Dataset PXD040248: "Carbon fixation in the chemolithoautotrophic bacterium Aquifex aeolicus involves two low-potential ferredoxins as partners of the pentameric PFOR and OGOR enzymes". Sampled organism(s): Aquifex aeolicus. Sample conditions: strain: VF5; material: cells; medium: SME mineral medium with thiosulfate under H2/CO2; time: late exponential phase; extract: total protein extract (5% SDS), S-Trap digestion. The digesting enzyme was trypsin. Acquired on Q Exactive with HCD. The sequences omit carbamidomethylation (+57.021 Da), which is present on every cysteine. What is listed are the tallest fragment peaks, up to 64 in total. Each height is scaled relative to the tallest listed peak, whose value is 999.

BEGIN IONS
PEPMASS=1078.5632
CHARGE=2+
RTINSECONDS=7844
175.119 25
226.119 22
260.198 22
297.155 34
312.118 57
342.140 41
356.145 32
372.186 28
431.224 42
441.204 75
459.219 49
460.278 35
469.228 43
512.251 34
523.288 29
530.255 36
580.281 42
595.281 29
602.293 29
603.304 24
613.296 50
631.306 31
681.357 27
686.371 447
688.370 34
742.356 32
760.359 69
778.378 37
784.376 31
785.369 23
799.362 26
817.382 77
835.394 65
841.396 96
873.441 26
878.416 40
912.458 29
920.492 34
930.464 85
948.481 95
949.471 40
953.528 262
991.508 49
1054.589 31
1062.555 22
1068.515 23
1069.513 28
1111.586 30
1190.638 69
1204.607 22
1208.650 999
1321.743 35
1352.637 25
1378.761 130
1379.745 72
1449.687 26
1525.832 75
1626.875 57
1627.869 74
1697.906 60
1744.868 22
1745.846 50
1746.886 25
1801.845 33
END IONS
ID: SAGSGVATFGIPGTPGIPEEIAK, probability 99%
Modifications: none
Precursor error: -2.0 ppm
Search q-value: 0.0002
Protein: Glutamate-1-semialdehyde 2,1-aminomutase (hemL, O66998)
Residues: 151-173
Species: Aquifex aeolicus
Stretches of unproven order: S1-V6, P15-I17, P18-E19, E20-K23
Labelled peaks: [(342.140, "b5-H2O"), (356.145, "int PEE"), (431.224, "a6"), (441.204, "b6-H2O"), (459.219, "b6"), (460.278, "y4"), (469.228, "int IPEE"), (512.251, "b7-H2O"), (523.288, "int PGTPGI"), (530.255, "b7"), (613.296, "b8-H2O"), (631.306, "b8"), (686.371, "y6"), (760.359, "b9-H2O"), (778.378, "b9"), (817.382, "b10-H2O"), (835.394, "b10"), (930.464, "b11-H2O"), (948.481, "b11"), (953.528, "y9"), (1054.589, "y10"), (1111.586, "y11"), (1190.638, "y12-H2O"), (1208.650, "y12"), (1321.743, "y13"), (1378.761, "y14"), (1525.832, "y15"), (1626.875, "y16"), (1627.869, "y16 M+1"), (1697.906, "y17")]